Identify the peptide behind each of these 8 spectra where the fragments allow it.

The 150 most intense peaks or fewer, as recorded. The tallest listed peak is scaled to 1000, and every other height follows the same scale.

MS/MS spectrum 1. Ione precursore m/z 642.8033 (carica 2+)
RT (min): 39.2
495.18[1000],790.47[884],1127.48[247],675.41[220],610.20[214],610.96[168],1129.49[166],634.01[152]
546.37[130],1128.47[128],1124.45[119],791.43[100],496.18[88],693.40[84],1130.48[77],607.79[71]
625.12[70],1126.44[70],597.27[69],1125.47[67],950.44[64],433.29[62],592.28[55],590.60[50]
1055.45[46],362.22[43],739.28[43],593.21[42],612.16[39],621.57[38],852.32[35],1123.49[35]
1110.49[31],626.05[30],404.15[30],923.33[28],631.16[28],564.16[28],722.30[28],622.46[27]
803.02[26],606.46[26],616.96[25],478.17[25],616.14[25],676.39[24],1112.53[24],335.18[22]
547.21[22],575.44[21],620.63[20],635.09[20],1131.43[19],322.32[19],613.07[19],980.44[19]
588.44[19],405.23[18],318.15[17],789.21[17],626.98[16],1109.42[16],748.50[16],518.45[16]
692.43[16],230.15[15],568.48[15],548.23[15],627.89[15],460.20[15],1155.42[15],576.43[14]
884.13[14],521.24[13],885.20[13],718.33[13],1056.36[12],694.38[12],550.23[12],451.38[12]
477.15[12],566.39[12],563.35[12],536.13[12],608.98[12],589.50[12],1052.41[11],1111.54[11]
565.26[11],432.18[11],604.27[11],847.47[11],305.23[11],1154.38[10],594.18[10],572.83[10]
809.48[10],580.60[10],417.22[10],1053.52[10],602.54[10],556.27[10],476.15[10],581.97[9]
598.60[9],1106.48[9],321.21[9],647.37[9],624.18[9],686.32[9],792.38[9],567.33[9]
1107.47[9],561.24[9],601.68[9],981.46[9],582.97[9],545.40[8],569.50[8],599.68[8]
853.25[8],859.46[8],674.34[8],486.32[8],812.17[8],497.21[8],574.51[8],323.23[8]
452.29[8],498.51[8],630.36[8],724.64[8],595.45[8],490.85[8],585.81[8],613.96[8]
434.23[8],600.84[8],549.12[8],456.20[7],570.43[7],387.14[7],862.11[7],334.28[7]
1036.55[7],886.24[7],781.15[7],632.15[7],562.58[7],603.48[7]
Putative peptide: [TMTpro]-GAIEN[Deamidated]C[Carbamidomethyl]C[Carbamidomethyl]R (firm)
Formula: C44[13C]7H86N14[15N]2O18S2
Calculated mass: 1283.5923 Da
Precursor mass error: -0.2 ppm
Share of listed intensity explained: 52%
From protein: Insulin-like growth factor 2 mRNA-binding protein 1 (IGF2BP1, Q9NZI8)
Residues whose order the peaks leave open: none
Assignments: 495.18 y3; 790.47 b5; 675.41 b4; 610.20 y4; 634.01 parent-H2O++; 546.37 b3; 791.43 b5 13C; 496.18 y3 13C; 950.44 b6; 433.29 b2; 362.22 b1; 739.28 y5; 852.32 y6; 1110.49 b7; 923.33 y7; 722.30 y5-NH3; 478.17 y3-NH3; 676.39 b4 13C; 335.18 y2; 547.21 b3 13C; 1111.54 b7 13C; 853.25 y6 13C; 434.23 b2 13C

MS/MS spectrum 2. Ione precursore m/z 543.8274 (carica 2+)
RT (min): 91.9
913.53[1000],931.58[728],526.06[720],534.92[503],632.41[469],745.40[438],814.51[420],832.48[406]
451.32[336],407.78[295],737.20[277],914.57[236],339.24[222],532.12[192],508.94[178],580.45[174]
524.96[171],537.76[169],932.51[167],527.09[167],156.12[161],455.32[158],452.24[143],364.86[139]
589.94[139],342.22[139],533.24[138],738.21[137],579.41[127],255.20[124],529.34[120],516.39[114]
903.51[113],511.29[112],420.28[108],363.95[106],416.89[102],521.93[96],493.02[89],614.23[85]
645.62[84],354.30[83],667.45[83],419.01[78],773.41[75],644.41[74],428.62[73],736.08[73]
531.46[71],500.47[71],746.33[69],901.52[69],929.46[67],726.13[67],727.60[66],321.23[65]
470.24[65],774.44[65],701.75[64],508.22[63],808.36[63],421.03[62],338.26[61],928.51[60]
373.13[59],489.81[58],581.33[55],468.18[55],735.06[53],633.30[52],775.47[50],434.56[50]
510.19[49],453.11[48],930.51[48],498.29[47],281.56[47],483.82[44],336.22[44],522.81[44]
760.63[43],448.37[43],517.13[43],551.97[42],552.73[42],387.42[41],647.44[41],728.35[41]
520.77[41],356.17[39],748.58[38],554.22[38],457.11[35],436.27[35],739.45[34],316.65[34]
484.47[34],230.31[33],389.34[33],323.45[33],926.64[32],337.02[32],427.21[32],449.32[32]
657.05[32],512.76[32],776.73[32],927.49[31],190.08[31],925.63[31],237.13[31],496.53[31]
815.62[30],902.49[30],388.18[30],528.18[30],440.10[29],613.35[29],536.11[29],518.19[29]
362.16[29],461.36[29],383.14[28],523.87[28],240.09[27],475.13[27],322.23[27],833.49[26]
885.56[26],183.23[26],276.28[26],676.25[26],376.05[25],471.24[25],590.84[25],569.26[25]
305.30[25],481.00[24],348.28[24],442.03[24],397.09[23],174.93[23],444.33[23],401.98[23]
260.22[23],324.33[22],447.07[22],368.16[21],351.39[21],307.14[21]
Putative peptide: [TMTpro]-DLVLSVH (firm)
Formula: C43[13C]7H84N10[15N]2O14
Calculated mass: 1085.6405 Da
Precursor mass error: -0.3 ppm
Share of listed intensity explained: 37%
From protein: Spliceosome associated factor 3, U4/U6 recycling protein (SART3, Q15020)
Termini: one end was not made by the enzyme
Residues whose order the peaks leave open: L2-V3
Assignments: 913.53 b6-H2O; 931.58 b6; 534.92 parent-H2O++; 632.41 b3; 745.40 b4; 814.51 b5-H2O; 832.48 b5; 914.57 b6-H2O 13C; 932.51 b6 13C; 156.12 y1; 455.32 y4; 342.22 y3; 255.20 y2; 420.28 b1; 667.45 y6; 746.33 b4 13C; 633.30 b3 13C; 815.62 b5-H2O 13C; 833.49 b5 13C

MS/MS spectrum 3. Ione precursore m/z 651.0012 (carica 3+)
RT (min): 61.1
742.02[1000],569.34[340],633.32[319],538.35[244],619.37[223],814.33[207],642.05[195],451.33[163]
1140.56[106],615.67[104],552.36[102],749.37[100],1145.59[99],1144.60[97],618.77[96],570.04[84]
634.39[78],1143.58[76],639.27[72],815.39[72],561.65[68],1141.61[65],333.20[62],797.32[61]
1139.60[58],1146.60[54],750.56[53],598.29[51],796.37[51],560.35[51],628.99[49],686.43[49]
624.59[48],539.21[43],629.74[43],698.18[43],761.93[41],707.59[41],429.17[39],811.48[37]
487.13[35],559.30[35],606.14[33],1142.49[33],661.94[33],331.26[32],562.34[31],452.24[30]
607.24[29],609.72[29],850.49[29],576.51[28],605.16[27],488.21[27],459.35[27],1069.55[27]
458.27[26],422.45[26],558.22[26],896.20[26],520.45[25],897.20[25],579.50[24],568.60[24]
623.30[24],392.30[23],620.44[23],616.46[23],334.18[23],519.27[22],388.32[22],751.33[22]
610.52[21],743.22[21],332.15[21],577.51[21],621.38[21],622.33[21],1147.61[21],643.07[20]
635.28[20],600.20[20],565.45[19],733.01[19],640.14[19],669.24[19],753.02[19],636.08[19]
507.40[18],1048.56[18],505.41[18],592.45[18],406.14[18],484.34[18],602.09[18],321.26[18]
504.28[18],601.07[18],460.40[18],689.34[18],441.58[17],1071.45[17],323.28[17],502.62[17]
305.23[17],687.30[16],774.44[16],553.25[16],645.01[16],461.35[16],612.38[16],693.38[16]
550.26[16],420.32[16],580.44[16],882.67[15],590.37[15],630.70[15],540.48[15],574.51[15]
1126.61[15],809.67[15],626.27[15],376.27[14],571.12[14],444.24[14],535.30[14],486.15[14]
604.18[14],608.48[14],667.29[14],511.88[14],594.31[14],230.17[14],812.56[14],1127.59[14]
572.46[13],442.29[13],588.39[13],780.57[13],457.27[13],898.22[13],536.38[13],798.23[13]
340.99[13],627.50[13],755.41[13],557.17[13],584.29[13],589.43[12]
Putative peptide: QNSVQEQPGTAC[Carbamidomethyl]LSK[TMTpro] (firm)
Formula: C74[13C]7H136N22[15N]2O29S
Calculated mass: 1949.9801 Da
Precursor mass error: +0.8 ppm
Share of listed intensity explained: 42%
From protein: Anillin (ANLN, Q9NQW6)
Residues whose order the peaks leave open: Q1-V4, Q5-E6, P8-T10, C12-L13
Assignments: 742.02 b14-H2O++; 569.34 y8++; 633.32 y9++; 538.35 y2; 814.33 b7; 642.05 b12-H2O++; 451.33 y1; 1140.56 b11; 815.39 b7 13C; 1141.61 b11 13C; 686.43 b6; 761.93 y11++; 429.17 b4; 452.24 y1 13C; 1069.55 b10; 687.30 b6 13C

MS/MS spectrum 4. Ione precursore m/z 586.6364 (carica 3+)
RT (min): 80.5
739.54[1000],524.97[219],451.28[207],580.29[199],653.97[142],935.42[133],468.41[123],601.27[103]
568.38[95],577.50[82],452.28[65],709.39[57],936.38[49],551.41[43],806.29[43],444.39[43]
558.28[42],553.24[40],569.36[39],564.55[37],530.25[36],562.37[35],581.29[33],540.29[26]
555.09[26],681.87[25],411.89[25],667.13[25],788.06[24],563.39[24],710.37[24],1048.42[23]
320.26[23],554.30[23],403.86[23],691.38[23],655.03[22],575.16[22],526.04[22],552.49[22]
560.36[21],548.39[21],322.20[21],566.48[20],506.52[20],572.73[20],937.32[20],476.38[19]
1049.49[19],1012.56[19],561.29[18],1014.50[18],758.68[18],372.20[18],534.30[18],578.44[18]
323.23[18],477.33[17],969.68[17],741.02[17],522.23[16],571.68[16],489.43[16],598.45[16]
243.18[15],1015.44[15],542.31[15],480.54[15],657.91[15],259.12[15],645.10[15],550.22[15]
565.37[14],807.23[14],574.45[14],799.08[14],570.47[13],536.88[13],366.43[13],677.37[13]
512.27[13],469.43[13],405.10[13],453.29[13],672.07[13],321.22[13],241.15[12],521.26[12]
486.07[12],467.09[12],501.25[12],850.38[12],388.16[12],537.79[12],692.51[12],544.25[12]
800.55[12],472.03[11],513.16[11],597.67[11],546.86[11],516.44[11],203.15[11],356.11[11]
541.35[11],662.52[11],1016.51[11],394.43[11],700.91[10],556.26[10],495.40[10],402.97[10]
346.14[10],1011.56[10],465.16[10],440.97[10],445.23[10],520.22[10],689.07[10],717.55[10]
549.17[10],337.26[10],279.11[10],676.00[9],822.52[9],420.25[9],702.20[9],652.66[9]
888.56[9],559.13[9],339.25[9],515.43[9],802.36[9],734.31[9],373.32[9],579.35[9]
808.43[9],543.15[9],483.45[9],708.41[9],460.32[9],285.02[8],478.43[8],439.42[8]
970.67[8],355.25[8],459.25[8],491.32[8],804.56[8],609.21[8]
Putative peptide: [TMTpro]-C[Carbamidomethyl]DPEELEEK[TMTpro] as its M+1 isotope (firm)
Formula: C62[13C]14H123N13[15N]4O27S
Calculated mass: 1755.8846 Da
Share of listed intensity explained: 25%
From protein: Endoribonuclease Dicer (DICER1, Q9UPY3)
Residues whose order the peaks leave open: C1-E4
Assignments: 524.97 b6++; 451.28 y1; 653.97 b8++; 935.42 b5; 468.41 b5++; 452.28 y1 13C; 709.39 y3; 936.38 b5 13C; 806.29 b4; 411.89 y4++; 710.37 y3 13C; 1048.42 b6; 691.38 y3-H2O; 1049.49 b6 13C; 807.23 b4 13C; 692.51 y3-H2O 13C

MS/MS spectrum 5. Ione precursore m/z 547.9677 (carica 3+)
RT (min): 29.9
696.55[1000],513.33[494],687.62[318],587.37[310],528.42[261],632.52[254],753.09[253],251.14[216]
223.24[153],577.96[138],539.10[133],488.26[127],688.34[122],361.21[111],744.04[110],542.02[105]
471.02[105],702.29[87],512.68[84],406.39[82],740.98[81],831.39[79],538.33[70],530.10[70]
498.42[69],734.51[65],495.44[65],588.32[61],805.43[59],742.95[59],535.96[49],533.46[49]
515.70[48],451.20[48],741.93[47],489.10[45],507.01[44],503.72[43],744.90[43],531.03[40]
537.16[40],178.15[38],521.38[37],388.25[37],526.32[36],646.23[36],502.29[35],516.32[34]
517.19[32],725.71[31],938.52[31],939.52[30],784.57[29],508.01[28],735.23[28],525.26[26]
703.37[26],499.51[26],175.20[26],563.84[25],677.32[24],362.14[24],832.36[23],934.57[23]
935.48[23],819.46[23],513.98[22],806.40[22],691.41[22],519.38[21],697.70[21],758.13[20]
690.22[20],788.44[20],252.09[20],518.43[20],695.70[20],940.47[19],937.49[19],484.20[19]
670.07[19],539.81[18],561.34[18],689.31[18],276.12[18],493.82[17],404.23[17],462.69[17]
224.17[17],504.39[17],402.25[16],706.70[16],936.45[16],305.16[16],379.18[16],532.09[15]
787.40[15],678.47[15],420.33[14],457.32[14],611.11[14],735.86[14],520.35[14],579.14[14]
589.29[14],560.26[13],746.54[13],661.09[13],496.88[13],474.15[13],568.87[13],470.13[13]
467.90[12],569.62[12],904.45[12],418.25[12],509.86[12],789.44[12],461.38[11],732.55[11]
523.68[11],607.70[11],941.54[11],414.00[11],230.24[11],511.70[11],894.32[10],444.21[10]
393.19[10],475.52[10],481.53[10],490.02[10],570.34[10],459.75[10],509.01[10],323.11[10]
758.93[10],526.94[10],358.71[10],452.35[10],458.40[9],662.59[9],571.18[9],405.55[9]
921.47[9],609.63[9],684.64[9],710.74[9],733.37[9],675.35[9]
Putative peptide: HIQK[TMTpro]EDVPSER (firm)
Formula: C64[13C]7H117N19[15N]2O23
Calculated mass: 1640.8807 Da
Precursor mass error: +0.4 ppm
Share of listed intensity explained: 52%
From protein: Alpha-S1-casein (CSN1S1, P02662)
Residues whose order the peaks leave open: P8-E10
Assignments: 696.55 y9++; 687.62 y9-H2O++; 587.37 y5; 528.42 b6++; 632.52 y8++; 753.09 y10++; 251.14 b2; 223.24 a2; 577.96 b7++; 488.26 y4; 361.21 b3-H2O; 744.04 y10-H2O++; 542.02 parent-H2O+++; 471.02 b5++; 702.29 y6; 406.39 b4++; 831.39 y7; 734.51 b10++; 588.32 y5 13C; 489.10 y4 13C; 703.37 y6 13C; 175.20 y1; 832.36 y7 13C

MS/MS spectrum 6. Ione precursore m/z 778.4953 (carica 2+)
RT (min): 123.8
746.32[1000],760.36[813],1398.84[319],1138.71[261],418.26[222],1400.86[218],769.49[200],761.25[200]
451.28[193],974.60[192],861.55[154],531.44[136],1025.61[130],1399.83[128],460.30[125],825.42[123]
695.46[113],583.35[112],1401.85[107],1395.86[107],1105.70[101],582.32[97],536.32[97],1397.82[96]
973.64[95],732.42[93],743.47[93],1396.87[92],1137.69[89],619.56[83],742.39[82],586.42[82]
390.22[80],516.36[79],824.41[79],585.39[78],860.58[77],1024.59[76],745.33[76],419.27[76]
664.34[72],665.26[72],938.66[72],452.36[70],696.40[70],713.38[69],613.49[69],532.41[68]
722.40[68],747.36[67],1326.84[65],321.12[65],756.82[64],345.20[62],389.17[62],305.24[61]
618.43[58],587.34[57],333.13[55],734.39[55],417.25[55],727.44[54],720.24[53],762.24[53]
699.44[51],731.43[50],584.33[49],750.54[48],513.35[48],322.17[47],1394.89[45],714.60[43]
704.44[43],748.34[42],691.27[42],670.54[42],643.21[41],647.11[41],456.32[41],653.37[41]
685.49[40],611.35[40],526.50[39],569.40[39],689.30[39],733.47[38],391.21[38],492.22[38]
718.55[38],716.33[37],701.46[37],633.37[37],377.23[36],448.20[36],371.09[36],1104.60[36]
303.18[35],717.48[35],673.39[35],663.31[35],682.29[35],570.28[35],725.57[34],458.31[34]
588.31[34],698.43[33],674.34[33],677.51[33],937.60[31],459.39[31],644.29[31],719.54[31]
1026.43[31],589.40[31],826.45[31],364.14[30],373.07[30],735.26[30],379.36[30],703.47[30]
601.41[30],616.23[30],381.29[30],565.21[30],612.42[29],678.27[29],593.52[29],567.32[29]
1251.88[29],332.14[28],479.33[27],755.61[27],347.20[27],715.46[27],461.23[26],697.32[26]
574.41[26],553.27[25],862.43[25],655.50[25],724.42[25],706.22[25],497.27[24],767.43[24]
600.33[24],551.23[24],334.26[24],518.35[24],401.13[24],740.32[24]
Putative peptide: [TMTpro]-ILSLELMK[TMTpro] as its M+1 isotope (good)
Formula: C59[13C]14H129N11[15N]4O18S
Calculated mass: 1553.9712 Da
Share of listed intensity explained: 15%
From protein: Hyaluronan mediated motility receptor (HMMR, O75330)
Residues whose order the peaks leave open: none
Assignments: 418.26 b1; 451.28 y1; 531.44 b2; 460.30 y5-H2O++; 695.46 y3; 582.32 y2; 973.64 b6; 1137.69 y7; 390.22 a1; 860.58 b5; 1024.59 y6; 419.27 b1 13C; 452.36 y1 13C; 618.43 b3; 731.43 b4; 513.35 b2-H2O; 1104.60 b7; 937.60 y5

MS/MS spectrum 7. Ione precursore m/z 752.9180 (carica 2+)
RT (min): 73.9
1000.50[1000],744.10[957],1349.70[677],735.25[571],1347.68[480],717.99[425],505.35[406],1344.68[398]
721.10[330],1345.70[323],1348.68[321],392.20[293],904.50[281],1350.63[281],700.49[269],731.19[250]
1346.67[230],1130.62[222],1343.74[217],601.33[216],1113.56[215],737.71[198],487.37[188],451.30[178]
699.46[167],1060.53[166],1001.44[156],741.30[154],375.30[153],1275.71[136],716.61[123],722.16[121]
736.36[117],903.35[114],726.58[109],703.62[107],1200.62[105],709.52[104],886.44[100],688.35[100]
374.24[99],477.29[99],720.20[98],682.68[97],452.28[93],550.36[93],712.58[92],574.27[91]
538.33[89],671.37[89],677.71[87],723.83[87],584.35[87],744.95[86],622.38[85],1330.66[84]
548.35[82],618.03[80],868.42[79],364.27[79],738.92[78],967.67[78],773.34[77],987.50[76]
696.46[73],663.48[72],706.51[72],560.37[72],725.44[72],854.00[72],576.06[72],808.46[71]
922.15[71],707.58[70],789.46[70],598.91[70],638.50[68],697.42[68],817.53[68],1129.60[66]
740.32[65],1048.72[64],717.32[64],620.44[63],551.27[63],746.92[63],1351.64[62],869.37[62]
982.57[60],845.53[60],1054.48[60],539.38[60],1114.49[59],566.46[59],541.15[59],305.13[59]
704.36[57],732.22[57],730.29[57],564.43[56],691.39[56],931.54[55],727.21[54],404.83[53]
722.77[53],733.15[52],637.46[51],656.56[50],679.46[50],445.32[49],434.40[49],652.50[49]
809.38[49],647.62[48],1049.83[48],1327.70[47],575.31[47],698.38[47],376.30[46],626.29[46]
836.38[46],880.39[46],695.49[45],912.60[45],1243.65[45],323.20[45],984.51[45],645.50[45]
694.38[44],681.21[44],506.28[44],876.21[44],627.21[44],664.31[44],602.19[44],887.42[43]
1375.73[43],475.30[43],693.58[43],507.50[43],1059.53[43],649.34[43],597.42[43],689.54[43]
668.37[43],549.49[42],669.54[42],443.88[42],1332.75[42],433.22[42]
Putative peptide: [TMTpro]-SLPNTSPEISR (firm)
Formula: C58[13C]7H110N16[15N]2O22
Calculated mass: 1503.8218 Da
Precursor mass error: -0.2 ppm
Share of listed intensity explained: 31%
From protein: Desmocollin-3 (DSC3, Q14574)
Termini: one end was not made by the enzyme
Residues whose order the peaks leave open: N4-T5, P7-E8
Assignments: 1000.50 y9; 744.10 parent-H2O++; 505.35 b2; 392.20 b1; 904.50 b6; 1130.62 b8; 601.33 y5; 1113.56 y10; 487.37 b2-H2O; 699.46 b4-NH3; 1001.44 y9 13C; 375.30 y3; 903.35 y8; 886.44 y8-NH3 or b6-H2O; 688.35 y6; 477.29 a2; 671.37 y6-NH3; 584.35 b3-H2O; 1330.66 b10; 364.27 a1; 817.53 b5; 982.57 y9-H2O; 1114.49 y10 13C; 376.30 y3 13C; 1243.65 b9; 984.51 b7-NH3; 506.28 b2 13C; 602.19 y5 13C; 689.54 y6 13C

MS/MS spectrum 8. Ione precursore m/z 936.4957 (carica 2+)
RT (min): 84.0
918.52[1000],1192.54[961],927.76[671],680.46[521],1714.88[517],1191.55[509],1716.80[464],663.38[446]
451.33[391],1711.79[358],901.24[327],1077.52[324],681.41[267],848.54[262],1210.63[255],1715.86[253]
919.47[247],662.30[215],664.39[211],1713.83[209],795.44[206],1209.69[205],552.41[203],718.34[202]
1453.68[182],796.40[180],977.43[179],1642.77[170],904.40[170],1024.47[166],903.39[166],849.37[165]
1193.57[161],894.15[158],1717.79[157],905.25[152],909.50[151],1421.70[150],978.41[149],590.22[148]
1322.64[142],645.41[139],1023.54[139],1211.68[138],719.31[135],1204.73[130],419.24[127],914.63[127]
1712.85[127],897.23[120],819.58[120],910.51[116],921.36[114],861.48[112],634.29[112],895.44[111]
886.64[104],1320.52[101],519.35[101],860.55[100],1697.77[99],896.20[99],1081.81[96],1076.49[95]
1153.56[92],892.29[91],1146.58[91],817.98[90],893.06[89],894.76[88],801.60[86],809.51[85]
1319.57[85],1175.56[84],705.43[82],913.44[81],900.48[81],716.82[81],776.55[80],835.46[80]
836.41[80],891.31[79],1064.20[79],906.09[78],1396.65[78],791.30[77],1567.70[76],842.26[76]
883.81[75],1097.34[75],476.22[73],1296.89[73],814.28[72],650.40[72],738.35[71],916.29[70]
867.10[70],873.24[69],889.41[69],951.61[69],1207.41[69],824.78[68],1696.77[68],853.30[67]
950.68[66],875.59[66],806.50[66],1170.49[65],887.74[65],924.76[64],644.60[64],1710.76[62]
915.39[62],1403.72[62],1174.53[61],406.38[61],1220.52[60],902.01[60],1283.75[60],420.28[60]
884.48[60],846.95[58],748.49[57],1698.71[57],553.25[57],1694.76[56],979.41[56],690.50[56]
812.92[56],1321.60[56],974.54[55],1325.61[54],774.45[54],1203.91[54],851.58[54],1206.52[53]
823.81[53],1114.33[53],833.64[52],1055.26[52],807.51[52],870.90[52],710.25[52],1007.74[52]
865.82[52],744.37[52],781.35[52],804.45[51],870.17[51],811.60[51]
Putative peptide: [TMTpro]-NGWGEEVDQTK[TMTpro] as its M+1 isotope (fair) / [TMTpro]-NGWGEEVDQ[Deamidated]TK[TMTpro] (speculative)
The extra dalton could be deamidation or an isotope peak.
From protein: Trinucleotide repeat-containing gene 6B protein (TNRC6B, Q9UPQ9)
Assignments for the leading candidate: 680.46 y3; 1191.55 b8; 663.38 y3-NH3; 451.33 y1; 681.41 y3 13C; 848.54 b5; 662.30 b3; 664.39 y3-NH3 13C; 795.44 y4; 1209.69 y8; 552.41 y2; 977.43 b6; 849.37 b5 13C; 645.41 b3-NH3; 1023.54 y6; 419.24 b1; 634.29 a3; 1076.49 b7; 1319.57 b9; 476.22 b2; 1403.72 b10-NH3; 1174.53 b8-NH3; 553.25 y2 13C

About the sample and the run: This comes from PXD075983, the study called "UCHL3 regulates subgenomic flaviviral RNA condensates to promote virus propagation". Sample species: Homo sapiens. The study asks which host proteins associate with Zika virus subgenomic flaviviral RNA (sfRNA) during infection. HEK293 cells expressing a BoxB-tagged sfRNA or a control RNA motif together with the BASU biotin ligase were infected with Zika virus or mock-infected, and biotinylated proteins were captured on streptavidin and quantified by isobaric-labelled LC-MS/MS. Experimental condition: strain: HEK293; material: streptavidin pulldown of cell lysate; extract: biotinylated proteins (BASU proximity labelling, streptavidin enrichment); mixed conditions: ZIKV sfRNA-BoxB or control RNA motif, Zika virus or mock infection. Proteins were proteolysed with trypsin. The fragmentation method was CID, and the measurements were made on Q Exactive HF. Fragments were measured at unit resolution, so match them within 0.5 m/z.